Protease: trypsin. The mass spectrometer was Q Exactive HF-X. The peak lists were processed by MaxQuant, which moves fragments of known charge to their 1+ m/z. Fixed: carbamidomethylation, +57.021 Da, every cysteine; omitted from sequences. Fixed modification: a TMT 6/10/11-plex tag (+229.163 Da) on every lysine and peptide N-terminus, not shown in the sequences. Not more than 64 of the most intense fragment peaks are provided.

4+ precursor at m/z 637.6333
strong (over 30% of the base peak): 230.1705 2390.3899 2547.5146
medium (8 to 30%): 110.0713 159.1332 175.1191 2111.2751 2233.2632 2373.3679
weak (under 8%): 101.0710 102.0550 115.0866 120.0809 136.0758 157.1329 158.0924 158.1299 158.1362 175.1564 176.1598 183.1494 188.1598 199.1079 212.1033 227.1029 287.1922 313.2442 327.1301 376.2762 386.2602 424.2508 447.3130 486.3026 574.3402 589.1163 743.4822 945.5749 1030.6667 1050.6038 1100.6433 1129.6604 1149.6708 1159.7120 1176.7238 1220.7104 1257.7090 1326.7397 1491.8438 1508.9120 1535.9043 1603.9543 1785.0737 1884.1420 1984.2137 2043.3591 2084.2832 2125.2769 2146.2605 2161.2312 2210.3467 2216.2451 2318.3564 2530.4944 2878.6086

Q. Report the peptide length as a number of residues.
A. 16 residues in total.

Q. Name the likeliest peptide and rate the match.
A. GHYKGQQIGKVVQVYR, confident

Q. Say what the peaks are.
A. y1 175.1191, y12 1603.9543, b1 287.1922, b2 424.2508, b6 1129.6604, b7 1257.7090, b10 1785.0737, b11 1884.1420, b13 2111.2751, b14 2210.3467, y1-NH3 158.0924, parent 2547.5146, imm(Q) 101.0710, imm(H) 110.0713, imm(Y) 136.0758, whole tag 230.1705

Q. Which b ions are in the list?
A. b1, b2, b6, b7, b10, b11, b13 and b14.

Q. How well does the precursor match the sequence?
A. That is an error of -0.5 ppm, since the calculated m/z is 637.6336.

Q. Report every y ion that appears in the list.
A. y1 and y12.